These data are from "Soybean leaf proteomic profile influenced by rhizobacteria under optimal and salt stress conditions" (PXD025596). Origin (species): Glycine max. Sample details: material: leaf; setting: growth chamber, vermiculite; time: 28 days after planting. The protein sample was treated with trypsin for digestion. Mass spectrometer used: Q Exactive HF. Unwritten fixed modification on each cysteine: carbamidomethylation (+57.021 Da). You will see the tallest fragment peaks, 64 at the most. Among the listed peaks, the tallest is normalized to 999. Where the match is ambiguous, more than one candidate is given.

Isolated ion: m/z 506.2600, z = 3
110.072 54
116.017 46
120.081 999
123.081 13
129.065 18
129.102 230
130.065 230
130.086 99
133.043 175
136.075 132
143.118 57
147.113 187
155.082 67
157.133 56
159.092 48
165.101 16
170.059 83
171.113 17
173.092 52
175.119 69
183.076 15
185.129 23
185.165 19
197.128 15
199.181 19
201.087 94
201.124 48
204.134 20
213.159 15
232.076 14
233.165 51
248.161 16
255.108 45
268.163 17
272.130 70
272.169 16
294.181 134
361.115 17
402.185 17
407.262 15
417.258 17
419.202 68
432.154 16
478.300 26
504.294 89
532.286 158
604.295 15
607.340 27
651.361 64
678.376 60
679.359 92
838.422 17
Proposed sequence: DRFLFCAEAIFK - 99%
Elemental formula: C71H105N17O18S
Precursor mass error: +2.5 ppm
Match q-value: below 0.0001
Protein's organism: Glycine max
Order not fixed by the main ion series: D1-R2
Interpreted peaks:
120.08,immonium F
129.10,y1-H2O
130.09,y1-NH3
133.04,immonium C(cam)
147.11,y1
157.13,int AI-CO
173.09,int AE-CO
183.08,int AE-H2O
185.13,int AI
201.09,int AE
204.13,y3^2
232.08,int CA
255.11,b2-NH3
272.13,b2
294.18,y2
361.12,int CAE
402.19,b3-NH3
407.26,y3
417.26,int RFL
419.20,b3
432.15,int CAEA
478.30,y4
504.29,a4
532.29,b4
607.34,y5
651.36,a5
678.38,y6
679.36,b5
838.42,y7